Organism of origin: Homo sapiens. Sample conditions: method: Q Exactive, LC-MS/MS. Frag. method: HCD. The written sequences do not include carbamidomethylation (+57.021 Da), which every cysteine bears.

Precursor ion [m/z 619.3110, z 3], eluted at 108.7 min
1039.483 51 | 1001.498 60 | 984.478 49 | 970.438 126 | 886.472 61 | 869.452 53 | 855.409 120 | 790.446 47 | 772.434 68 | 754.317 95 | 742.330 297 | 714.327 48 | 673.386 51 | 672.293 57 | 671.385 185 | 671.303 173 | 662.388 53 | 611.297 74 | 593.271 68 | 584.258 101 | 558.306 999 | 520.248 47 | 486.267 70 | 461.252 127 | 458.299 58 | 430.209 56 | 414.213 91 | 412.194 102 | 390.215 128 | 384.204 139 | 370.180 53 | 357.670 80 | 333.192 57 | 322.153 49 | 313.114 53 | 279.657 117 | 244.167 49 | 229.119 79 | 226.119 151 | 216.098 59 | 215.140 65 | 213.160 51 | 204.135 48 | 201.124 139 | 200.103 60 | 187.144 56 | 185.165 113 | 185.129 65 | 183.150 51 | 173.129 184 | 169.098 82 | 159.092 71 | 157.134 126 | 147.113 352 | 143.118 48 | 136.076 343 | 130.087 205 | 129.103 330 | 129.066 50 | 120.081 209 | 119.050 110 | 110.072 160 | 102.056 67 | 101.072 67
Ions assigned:
147.113 → y1
333.192 → y2
390.215 → y3
461.252 → y4
558.306 → y5
279.657 → y5(2+)
671.385 → y6
772.434 → y7
886.472 → y8
1001.498 → y9
200.103 → b2
742.330 → b7
855.409 → b8
970.438 → b9
593.271 → b11(2+)
129.103 → y1-H2O
130.087 → y1-NH3
869.452 → y8-NH3
984.478 → y9-NH3
584.258 → b11-H2O(2+)
129.066 → internal-AG
157.134 → internal-AL-CO
169.098 → internal-PA
185.129 → internal-AL
187.144 → internal-TL-CO
201.124 → internal-LD-CO
215.140 → internal-TL
216.098 → internal-NT
226.119 → internal-PAG
229.119 → internal-LD
101.072 → immonium Q
110.072 → immonium H
136.076 → immonium Y
159.092 → immonium W
Peptide matches:
1. AQNHGYALDNTLPAGWK: 0.99
Modifications: none | Calculated mass: 1854.9013 Da | Matched intensity: 68% | Backbone bonds with an ion: 11 of 16 | Source protein: Carbamoyl-phosphate synthase [ammonia], mitochondrial (CPS1, P31327) | Residues: 334-350 | Order taken from the database: A1-Q2, N3-A7